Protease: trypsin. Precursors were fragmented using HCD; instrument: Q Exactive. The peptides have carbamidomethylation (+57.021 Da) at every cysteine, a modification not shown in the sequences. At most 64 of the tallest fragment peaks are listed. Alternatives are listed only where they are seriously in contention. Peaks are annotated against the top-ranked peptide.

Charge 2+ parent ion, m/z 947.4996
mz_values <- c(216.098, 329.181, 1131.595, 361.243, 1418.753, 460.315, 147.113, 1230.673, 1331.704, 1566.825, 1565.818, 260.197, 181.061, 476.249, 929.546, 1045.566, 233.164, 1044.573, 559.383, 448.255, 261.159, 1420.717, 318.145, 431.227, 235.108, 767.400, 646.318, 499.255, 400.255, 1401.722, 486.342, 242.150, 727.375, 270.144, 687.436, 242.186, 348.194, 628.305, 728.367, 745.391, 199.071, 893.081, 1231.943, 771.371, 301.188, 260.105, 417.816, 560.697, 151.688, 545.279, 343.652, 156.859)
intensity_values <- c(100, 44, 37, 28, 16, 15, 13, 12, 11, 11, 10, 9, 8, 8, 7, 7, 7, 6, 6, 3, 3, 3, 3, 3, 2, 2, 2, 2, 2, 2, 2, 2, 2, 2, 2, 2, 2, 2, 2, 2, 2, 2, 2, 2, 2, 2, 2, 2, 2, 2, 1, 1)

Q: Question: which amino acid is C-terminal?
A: K = lysine.

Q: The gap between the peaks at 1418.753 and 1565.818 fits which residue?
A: Measured gap 147.065 versus residue mass 147.068: a match to phenylalanine (F).

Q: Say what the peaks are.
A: 147.113: y1 +K | 260.197: y2 +I | 361.243: y3 +T | 460.315: y4 +V | 559.383: y5 +V | 687.436: y6 +Q | 929.546: y8 +NQ | 1044.573: y9 +D | 1131.595: y10 +S | 1230.673: y11 +V | 1331.704: y12 +T | 1418.753: y13 +S | 1565.818: y14 +F | 216.098: b2 +SQ | 329.181: b3 +I | 476.249: b4 +F | 242.186: y2-H2O | 1401.722: y13-NH3 | 199.071: b2-NH3 | 545.279: b5-H2O | 646.318: b6-H2O | 745.391: b7-H2O | 301.188: a3 | 448.255: a4 | 233.164: internal IF-CO | 235.108: internal FS | 242.150: internal QI | 261.159: internal IF | 348.194: internal IFS | 1566.825: y14 isotope

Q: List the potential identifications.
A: SQIFSTVSDNQQVVTIK (very strong)

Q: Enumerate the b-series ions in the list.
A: b2, b3 and b4.

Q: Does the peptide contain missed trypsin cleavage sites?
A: No missed sites.

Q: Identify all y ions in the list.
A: y1, y2, y3, y4, y5, y6, y8, y9, y10, y11, y12, y13 and y14.